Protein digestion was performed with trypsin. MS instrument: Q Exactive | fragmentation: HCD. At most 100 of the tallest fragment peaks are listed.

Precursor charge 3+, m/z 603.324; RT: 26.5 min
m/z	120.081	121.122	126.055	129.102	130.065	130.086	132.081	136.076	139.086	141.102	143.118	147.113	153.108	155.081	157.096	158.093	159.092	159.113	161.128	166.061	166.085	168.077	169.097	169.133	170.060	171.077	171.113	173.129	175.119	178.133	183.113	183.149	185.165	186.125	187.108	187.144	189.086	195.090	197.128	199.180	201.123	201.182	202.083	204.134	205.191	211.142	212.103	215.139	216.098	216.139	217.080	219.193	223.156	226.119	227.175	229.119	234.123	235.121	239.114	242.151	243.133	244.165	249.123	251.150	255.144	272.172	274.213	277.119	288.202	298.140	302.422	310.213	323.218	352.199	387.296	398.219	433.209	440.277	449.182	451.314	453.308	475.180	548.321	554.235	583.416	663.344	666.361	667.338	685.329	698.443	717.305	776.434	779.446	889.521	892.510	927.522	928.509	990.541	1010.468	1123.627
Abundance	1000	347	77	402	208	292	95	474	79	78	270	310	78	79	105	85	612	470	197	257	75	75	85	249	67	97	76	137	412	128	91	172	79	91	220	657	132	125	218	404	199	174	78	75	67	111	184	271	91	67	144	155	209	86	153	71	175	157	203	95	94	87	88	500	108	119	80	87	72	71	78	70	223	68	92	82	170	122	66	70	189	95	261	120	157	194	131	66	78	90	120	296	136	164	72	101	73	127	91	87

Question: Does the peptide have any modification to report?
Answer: None.

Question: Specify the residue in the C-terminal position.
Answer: Residue: arginine (R).

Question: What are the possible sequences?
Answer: LHFEASPHLLDIYPR
Estimated probability: 99%

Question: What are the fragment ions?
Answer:
* 175.119 = y1+
* 272.172 = y2+
* 548.321 = y4+
* 663.344 = y5+
* 776.434 = y6+
* 889.521 = y7+
* 1123.627 = y9+
* 251.150 = b2+
* 398.219 = b3+
* 685.329 = b6+
* 158.093 = y1-NH3+
* 255.144 = y2-NH3+
* 223.156 = a2+
* 120.081 = imm F
* 136.076 = imm Y

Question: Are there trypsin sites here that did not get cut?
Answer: None present.

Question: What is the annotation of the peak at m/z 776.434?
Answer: The peak at m/z 776.434 comes from y6+, that is, the last 6 residues (LDIYPR), charge 1+.